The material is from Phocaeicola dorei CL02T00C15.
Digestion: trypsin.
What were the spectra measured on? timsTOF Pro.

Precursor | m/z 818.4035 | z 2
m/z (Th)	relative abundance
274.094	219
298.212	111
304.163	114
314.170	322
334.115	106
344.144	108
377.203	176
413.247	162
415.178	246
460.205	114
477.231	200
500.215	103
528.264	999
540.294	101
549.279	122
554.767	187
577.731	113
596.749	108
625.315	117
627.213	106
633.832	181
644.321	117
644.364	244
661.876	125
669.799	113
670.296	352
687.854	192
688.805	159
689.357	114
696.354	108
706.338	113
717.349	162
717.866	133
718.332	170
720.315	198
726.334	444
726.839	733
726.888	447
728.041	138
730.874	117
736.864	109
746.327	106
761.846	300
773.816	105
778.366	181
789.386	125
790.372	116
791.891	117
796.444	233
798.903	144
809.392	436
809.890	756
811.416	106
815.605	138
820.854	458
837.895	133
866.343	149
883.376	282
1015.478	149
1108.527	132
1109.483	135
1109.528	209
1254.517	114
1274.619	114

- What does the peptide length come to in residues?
  Number of residues: 14.

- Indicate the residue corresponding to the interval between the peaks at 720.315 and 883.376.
  Gap 163.061: tyrosine (Y), residue mass 163.063.

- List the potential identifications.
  {"LAIDDPKYNENESK": 0.99}

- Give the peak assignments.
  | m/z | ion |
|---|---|
| 477.231 | y4+ |
| 720.315 | y6+ |
| 883.376 | y7+ |
| 1108.527 | y9+ |
| 554.767 | y9++ |
| 669.799 | y11++ |
| 726.334 | y12++ |
| 761.846 | y13++ |
| 298.212 | b3+ |
| 528.264 | b5+ |
| 625.315 | b6+ |
| 377.203 | b7++ |
| 460.205 | y4-NH3+ |
| 866.343 | y7-NH3+ |
| 809.392 | prec-H2O++ |
| 809.890 | prec-NH3++ |
| 344.144 | int IDD |
| 415.178 | int AIDD |
| 726.839 | y12++ isotope |